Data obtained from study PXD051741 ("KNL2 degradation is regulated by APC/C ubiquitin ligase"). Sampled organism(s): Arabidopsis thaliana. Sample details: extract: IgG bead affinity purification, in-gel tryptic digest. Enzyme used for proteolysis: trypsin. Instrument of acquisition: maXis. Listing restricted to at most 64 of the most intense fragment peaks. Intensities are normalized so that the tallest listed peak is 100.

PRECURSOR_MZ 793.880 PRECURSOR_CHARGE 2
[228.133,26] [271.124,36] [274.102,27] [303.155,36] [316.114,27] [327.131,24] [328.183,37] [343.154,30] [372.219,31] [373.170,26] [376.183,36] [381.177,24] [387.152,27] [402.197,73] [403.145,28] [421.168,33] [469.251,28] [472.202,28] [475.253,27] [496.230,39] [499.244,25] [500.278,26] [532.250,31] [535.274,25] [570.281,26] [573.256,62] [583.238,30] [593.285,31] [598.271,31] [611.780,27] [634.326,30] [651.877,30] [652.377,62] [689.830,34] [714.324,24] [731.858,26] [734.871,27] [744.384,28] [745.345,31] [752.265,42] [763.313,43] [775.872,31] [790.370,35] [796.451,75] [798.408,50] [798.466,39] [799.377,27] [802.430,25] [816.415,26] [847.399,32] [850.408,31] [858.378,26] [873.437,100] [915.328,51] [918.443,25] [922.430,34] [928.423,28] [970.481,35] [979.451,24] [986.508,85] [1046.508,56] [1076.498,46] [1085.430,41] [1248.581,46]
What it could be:
1. AEGEDVIEDVKPTGQ, probability 70%
Ions assigned: 873.437 is y8; 986.508 is y9; 402.197 is y4; 593.285 is b11^2; 583.238 is b6-H2O; 744.384 is y7; 387.152 is b4; 714.324 is b7